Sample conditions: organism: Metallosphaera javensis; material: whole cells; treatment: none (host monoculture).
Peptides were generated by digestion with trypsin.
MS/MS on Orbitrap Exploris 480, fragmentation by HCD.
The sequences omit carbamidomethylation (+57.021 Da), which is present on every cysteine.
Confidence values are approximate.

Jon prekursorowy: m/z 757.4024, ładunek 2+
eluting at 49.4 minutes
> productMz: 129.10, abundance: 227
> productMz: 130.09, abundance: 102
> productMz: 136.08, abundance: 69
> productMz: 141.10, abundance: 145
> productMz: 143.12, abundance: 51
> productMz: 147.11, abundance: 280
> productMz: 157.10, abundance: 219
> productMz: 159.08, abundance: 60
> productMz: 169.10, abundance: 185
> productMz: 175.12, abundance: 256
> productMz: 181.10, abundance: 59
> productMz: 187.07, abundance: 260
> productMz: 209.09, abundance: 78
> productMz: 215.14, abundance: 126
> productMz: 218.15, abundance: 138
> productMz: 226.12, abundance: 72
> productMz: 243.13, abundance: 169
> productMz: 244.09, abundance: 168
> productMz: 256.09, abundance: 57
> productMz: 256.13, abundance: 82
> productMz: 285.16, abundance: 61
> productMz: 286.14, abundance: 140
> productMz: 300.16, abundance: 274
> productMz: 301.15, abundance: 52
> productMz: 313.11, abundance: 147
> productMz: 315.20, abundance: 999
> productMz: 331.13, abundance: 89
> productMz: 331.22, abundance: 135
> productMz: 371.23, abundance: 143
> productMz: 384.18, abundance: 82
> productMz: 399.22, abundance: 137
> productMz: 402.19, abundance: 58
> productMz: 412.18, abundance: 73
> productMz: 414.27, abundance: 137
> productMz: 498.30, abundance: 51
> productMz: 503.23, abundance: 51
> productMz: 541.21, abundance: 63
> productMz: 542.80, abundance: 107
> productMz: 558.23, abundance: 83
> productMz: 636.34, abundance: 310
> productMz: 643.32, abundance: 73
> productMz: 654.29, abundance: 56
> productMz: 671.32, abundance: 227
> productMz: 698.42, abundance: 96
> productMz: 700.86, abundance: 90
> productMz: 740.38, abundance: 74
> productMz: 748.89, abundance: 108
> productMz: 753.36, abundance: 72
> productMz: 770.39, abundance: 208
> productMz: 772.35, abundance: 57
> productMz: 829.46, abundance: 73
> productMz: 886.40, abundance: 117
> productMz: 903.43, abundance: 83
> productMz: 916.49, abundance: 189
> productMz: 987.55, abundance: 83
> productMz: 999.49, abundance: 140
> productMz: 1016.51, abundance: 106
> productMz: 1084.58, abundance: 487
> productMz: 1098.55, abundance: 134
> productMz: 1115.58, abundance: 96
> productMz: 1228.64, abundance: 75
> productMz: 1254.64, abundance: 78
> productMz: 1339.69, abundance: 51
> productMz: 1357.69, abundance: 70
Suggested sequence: IEGVVLNAEEERR
Match confidence: 0.99
Precursor error: +0.4 ppm
Explained intensity: 31%
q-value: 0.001
Observed mass: 1512.790 Da
Identified fragments:
> productMz: 129.10, abundance: 227, ann: ?
> productMz: 130.09, abundance: 102, ann: ?
> productMz: 136.08, abundance: 69, ann: ?
> productMz: 141.10, abundance: 145, ann: ?
> productMz: 143.12, abundance: 51, ann: ?
> productMz: 147.11, abundance: 280, ann: ?
> productMz: 157.10, abundance: 219, ann: ?
> productMz: 159.08, abundance: 60, ann: ?
> productMz: 169.10, abundance: 185, ann: ?
> productMz: 175.12, abundance: 256, ann: y1
> productMz: 181.10, abundance: 59, ann: ?
> productMz: 187.07, abundance: 260, ann: ?
> productMz: 209.09, abundance: 78, ann: ?
> productMz: 215.14, abundance: 126, ann: a2
> productMz: 218.15, abundance: 138, ann: ?
> productMz: 226.12, abundance: 72, ann: ?
> productMz: 243.13, abundance: 169, ann: b2
> productMz: 244.09, abundance: 168, ann: ?
> productMz: 256.09, abundance: 57, ann: ?
> productMz: 256.13, abundance: 82, ann: ?
> productMz: 285.16, abundance: 61, ann: ?
> productMz: 286.14, abundance: 140, ann: int EGV
> productMz: 300.16, abundance: 274, ann: b3
> productMz: 301.15, abundance: 52, ann: ?
> productMz: 313.11, abundance: 147, ann: ?
> productMz: 315.20, abundance: 999, ann: ?
> productMz: 331.13, abundance: 89, ann: ?
> productMz: 331.22, abundance: 135, ann: y2
> productMz: 371.23, abundance: 143, ann: a4
> productMz: 384.18, abundance: 82, ann: ?
> productMz: 399.22, abundance: 137, ann: b4
> productMz: 402.19, abundance: 58, ann: ?
> productMz: 412.18, abundance: 73, ann: ?
> productMz: 414.27, abundance: 137, ann: ?
> productMz: 498.30, abundance: 51, ann: ?
> productMz: 503.23, abundance: 51, ann: ?
> productMz: 541.21, abundance: 63, ann: ?
> productMz: 542.80, abundance: 107, ann: ?
> productMz: 558.23, abundance: 83, ann: ?
> productMz: 636.34, abundance: 310, ann: y11++
> productMz: 643.32, abundance: 73, ann: ?
> productMz: 654.29, abundance: 56, ann: ?
> productMz: 671.32, abundance: 227, ann: ?
> productMz: 698.42, abundance: 96, ann: ?
> productMz: 700.86, abundance: 90, ann: y12++
> productMz: 740.38, abundance: 74, ann: ?
> productMz: 748.89, abundance: 108, ann: p-NH3++
> productMz: 753.36, abundance: 72, ann: ?
> productMz: 770.39, abundance: 208, ann: ?
> productMz: 772.35, abundance: 57, ann: y6-NH3
> productMz: 829.46, abundance: 73, ann: ?
> productMz: 886.40, abundance: 117, ann: y7-NH3
> productMz: 903.43, abundance: 83, ann: y7
> productMz: 916.49, abundance: 189, ann: ?
> productMz: 987.55, abundance: 83, ann: ?
> productMz: 999.49, abundance: 140, ann: y8-NH3
> productMz: 1016.51, abundance: 106, ann: y8
> productMz: 1084.58, abundance: 487, ann: ?
> productMz: 1098.55, abundance: 134, ann: y9-NH3
> productMz: 1115.58, abundance: 96, ann: y9
> productMz: 1228.64, abundance: 75, ann: ?
> productMz: 1254.64, abundance: 78, ann: y11-NH3
> productMz: 1339.69, abundance: 51, ann: b12
> productMz: 1357.69, abundance: 70, ann: ?